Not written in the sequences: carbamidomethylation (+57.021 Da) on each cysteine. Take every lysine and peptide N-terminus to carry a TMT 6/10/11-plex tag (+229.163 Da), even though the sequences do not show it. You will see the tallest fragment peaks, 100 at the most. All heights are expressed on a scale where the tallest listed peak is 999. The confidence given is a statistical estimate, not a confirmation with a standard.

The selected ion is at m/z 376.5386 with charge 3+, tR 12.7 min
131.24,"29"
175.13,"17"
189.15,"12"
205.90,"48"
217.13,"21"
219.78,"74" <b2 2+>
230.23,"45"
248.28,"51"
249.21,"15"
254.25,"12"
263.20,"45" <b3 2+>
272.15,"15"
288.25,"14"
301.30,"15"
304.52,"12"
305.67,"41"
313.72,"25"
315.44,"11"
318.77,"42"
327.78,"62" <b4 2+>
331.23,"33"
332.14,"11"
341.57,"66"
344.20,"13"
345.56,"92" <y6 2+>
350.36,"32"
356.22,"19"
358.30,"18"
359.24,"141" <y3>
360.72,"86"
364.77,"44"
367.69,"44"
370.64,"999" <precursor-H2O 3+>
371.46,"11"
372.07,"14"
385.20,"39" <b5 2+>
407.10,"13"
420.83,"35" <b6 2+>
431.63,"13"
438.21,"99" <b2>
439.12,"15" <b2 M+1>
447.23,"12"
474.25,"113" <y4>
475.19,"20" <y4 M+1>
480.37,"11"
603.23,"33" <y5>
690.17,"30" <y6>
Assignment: AHSEDAIR
Probability correct: 0.99
Monoisotopic mass: 1126.5934 Da | Precursor error: +0.5 ppm | Explained intensity: 68% | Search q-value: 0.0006 | Organism: Mus musculus | Order not fixed by the main ion series: A1-H2, I7-R8

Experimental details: Biological source: Mus musculus. Enzymatic digestion was performed using trypsin. Fragmentation = CID. MS2 resolution: low (0.5 m/z tolerance).